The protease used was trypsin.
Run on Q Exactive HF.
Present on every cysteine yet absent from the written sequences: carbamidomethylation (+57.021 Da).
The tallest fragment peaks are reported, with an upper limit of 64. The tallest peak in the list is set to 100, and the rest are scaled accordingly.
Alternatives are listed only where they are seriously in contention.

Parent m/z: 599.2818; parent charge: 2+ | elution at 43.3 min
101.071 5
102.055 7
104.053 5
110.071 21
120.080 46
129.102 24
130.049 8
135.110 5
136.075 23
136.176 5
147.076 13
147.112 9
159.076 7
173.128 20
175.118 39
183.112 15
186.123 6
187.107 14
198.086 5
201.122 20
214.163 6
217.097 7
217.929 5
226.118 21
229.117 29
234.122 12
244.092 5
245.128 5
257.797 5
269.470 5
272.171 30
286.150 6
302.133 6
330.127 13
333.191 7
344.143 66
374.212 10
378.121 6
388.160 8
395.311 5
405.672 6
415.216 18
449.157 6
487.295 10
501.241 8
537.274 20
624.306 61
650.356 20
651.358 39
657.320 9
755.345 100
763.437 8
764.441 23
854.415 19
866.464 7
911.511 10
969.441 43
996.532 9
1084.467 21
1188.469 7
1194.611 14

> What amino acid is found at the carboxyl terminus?
Arginine [R].

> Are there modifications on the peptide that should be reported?
Modifications to report: none.

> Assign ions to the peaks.
175.118 [y1], 537.274 [y4], 624.306 [y5], 755.345 [y6], 854.415 [y7], 969.441 [y8], 1084.467 [y9], 229.117 [b2], 344.143 [b3], 286.150 [y2-NH3], 201.122 [a2], 330.127 [DDV internal], 101.071 [imm Q], 104.053 [imm M], 120.080 [imm F]

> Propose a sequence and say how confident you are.
* LDDVMSSFQR (confidence 99%)

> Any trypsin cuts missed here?
The peptide contains none.